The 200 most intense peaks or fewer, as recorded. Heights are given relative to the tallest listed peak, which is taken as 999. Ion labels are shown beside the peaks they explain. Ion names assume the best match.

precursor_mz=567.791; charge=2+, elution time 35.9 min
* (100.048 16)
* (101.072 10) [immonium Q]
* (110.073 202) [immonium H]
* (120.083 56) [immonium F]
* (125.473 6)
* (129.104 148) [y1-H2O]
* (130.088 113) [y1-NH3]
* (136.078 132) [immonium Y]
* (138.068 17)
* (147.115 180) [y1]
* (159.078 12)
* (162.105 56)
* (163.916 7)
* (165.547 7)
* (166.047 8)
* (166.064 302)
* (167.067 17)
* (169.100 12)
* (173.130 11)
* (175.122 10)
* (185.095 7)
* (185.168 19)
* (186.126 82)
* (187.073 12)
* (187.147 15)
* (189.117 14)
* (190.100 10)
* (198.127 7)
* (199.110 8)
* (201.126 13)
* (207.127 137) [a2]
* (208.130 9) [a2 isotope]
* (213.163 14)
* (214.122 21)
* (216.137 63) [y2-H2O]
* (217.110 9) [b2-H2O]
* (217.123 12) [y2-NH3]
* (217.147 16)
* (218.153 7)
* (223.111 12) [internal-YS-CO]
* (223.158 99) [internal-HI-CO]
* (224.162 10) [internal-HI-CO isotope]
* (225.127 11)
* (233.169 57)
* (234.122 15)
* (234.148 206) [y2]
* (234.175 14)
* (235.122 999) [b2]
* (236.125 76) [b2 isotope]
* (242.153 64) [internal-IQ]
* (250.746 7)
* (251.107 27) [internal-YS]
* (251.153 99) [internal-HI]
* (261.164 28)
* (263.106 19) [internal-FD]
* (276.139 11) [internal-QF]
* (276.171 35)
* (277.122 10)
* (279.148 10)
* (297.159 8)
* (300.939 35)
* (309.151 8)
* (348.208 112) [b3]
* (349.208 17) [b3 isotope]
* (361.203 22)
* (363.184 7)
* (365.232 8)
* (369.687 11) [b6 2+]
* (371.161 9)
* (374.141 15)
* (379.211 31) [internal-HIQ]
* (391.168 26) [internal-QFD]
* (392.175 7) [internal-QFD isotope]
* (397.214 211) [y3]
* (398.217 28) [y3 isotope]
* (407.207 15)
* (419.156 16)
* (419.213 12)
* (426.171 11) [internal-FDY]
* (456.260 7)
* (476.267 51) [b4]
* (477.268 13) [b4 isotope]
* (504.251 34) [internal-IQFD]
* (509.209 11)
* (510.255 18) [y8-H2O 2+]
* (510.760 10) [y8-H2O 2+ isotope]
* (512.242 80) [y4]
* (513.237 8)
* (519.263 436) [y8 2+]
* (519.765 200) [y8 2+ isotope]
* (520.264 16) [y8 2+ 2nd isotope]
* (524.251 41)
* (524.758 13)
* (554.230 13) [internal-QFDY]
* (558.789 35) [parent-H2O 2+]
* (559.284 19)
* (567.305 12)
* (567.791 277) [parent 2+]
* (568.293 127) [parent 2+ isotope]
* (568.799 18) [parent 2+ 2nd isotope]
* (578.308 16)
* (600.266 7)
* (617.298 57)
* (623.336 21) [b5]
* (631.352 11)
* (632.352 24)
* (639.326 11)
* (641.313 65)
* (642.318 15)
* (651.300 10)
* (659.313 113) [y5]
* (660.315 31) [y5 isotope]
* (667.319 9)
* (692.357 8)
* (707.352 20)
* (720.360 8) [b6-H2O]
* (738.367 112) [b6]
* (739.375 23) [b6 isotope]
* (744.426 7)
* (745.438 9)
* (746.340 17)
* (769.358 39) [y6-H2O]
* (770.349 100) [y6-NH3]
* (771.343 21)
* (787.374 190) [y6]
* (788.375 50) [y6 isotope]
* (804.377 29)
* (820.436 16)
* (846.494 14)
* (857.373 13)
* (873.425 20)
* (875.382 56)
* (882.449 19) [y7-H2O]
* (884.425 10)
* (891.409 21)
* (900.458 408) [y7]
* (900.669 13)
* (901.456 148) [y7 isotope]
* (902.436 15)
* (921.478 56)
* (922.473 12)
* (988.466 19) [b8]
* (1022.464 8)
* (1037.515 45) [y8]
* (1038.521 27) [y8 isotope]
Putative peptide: PHIQFDYSK, 99%
Chemical formula: C53H75N13O15
Share of listed intensity explained: 77%
Backbone bonds with an ion: 8 of 8
Probably mixed in: NVTIETGAMAK [z=2] - b2 214.122, y2 218.153, y6 578.308, y7 707.352, y8 820.436, y9 921.478

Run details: Experimental condition: material: bacterial cells; medium: meat simulation medium; time: exponential growth phase. Peptides were produced with trypsin as the protease. Acquisition details: instrument Q Exactive HF-X, fragmentation HCD.